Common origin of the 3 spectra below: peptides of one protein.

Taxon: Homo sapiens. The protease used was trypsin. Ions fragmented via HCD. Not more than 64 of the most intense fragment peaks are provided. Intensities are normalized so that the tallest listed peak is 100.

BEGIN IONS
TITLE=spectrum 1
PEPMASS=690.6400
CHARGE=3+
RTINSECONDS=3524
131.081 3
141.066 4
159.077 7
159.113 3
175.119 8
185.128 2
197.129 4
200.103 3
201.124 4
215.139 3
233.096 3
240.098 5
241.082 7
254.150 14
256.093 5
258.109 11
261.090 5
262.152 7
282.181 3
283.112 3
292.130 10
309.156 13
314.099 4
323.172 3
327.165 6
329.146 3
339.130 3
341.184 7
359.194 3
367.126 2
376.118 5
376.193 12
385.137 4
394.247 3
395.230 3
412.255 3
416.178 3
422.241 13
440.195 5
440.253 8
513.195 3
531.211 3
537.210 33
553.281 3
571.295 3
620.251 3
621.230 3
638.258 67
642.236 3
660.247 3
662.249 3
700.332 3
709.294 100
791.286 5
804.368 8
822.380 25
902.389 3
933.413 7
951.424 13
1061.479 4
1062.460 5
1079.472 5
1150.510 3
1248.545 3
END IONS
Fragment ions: 131.081 [a2]; 141.066 [b2-H2O]; 159.077 [b2]; 175.119 [y1]; 185.128 [IA internal]; 197.129 [TL-H2O internal]; 200.103 [AQ internal]; 201.124 [LS internal]; 215.139 [TL internal]; 233.096 [ME-CO internal]; 240.098 [QE-H2O internal]; 254.150 [b3-H2O]; 258.109 [QE internal]; 261.090 [ME internal]; 262.152 [y2]; 329.146 [AQE internal]; 341.184 [b4-H2O]; 359.194 [b4]; 376.118 [MED internal]; 416.178 [SAQE internal]; 440.253 [b5-H2O]; 537.210 [y4]; 571.295 [b6-H2O]; 620.251 [y5-H2O]; 621.230 [y5-NH3]; 638.258 [y5]; 700.332 [b7-H2O]; 709.294 [y6]; 804.368 [y7-H2O]; 822.380 [y7]; 902.389 [b9-H2O]; 933.413 [y8-H2O]; 951.424 [y8]; 1061.479 [y9-H2O]; 1062.460 [y9-NH3]; 1079.472 [y9]; 1150.510 [y10]; 1248.545 [b12]
Sequence: GTLSVMEDSAQEIATC(+57.02)N(+0.98)SR
ID confidence: almost certain, 99%
Runners-up: none

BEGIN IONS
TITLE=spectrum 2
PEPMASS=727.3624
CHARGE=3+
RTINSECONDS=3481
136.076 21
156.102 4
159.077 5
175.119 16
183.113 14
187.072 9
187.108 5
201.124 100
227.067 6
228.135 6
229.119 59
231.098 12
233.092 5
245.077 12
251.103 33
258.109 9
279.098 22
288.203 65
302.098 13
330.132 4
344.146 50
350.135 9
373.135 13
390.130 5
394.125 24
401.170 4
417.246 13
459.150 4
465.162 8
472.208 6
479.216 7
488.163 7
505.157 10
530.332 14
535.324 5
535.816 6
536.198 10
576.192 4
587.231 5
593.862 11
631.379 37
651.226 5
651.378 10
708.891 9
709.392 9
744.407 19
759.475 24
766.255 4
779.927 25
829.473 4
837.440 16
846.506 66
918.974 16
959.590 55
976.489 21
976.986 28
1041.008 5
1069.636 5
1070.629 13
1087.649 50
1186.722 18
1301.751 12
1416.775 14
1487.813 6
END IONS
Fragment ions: 136.076 [immonium Y]; 159.077 [DA-CO internal]; 175.119 [y1]; 187.072 [DA internal]; 201.124 [a2]; 227.067 [ED-H2O internal]; 228.135 [VQ internal]; 229.119 [b2]; 245.077 [ED internal]; 251.103 [DY-CO internal]; 258.109 [DAA internal]; 279.098 [DY internal]; 288.203 [y2]; 302.098 [ADD internal]; 330.132 [DDV internal]; 344.146 [b3]; 350.135 [YDA internal]; 373.135 [DAAD internal]; 394.125 [DYD internal]; 401.170 [ADDV internal]; 417.246 [y3]; 465.162 [DYDA internal]; 530.332 [y4]; 535.324 [y9-H2O²⁺]; 535.816 [y9-NH3²⁺]; 593.862 [y10²⁺]; 631.379 [y5]; 651.378 [y11²⁺]; 708.891 [y12²⁺]; 709.392 [y12²⁺ M+1]; 744.407 [y13²⁺]; 759.475 [y6]; 779.927 [y14²⁺]; 829.473 [y7-NH3]; 837.440 [y15²⁺]; 846.506 [y7]; 918.974 [y16²⁺]; 959.590 [y8]; 976.489 [y17²⁺]; 976.986 [y17²⁺ M+1]; 1041.008 [y18²⁺]; 1069.636 [y9-H2O]; 1070.629 [y9-NH3]; 1087.649 [y9]; 1186.722 [y10]; 1301.751 [y11]; 1416.775 [y12]; 1487.813 [y13]
Sequence: VEDYDAADDVQLSKTLELR
ID confidence: almost certain, 99%
Runners-up: none

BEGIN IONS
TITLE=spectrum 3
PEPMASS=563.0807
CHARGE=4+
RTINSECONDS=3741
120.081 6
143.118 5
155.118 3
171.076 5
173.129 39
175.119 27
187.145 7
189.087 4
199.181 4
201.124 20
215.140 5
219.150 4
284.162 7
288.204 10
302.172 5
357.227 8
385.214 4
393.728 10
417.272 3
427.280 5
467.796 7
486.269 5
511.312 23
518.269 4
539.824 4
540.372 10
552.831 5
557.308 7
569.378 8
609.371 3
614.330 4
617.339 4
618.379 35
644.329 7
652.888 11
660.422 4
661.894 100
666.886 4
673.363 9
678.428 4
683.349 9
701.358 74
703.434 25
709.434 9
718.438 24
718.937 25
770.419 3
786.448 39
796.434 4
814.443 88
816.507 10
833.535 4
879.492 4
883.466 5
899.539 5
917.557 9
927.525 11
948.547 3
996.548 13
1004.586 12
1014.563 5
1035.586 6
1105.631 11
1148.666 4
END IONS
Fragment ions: 171.076 [TS-H2O internal]; 173.129 [a2]; 175.119 [y1]; 187.145 [LT-CO internal]; 189.087 [TS internal]; 201.124 [b2]; 215.140 [LT internal]; 284.162 [SLT-H2O internal]; 288.204 [y2]; 302.172 [SLT internal]; 357.227 [b3]; 417.272 [y6²⁺]; 427.280 [y3-NH3]; 467.796 [y7²⁺]; 486.269 [b4]; 511.312 [y8²⁺]; 552.831 [y9-H2O²⁺]; 557.308 [b5]; 609.371 [y10-H2O²⁺]; 618.379 [y10²⁺]; 652.888 [y11-H2O²⁺]; 661.894 [y11²⁺]; 673.363 [a7]; 683.349 [b7-H2O]; 701.358 [b7]; 709.434 [y12-H2O²⁺]; 718.438 [y12²⁺]; 718.937 [y12²⁺ M+1]; 786.448 [a8]; 796.434 [b8-H2O]; 814.443 [b8]; 816.507 [y6-NH3]; 833.535 [y6]; 899.539 [a9]; 917.557 [y7-NH3]; 927.525 [b9]; 996.548 [b10-H2O]; 1004.586 [y8-NH3]; 1014.563 [b10]; 1105.631 [y9-NH3]
Sequence: TVREASGLLSLTSTLYLRLR
ID confidence: almost certain, 99%
Runners-up: none

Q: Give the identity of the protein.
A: Basal cell adhesion molecule (BCAM, P50895).

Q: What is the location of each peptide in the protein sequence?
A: GTLSVMEDSAQEIATCNSR (157-175), TVREASGLLSLTSTLYLRLR (208-227), VEDYDAADDVQLSKTLELR (339-357).

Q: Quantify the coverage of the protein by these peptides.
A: Of the 628 residues in the protein, the peptides cover 58, or 9%.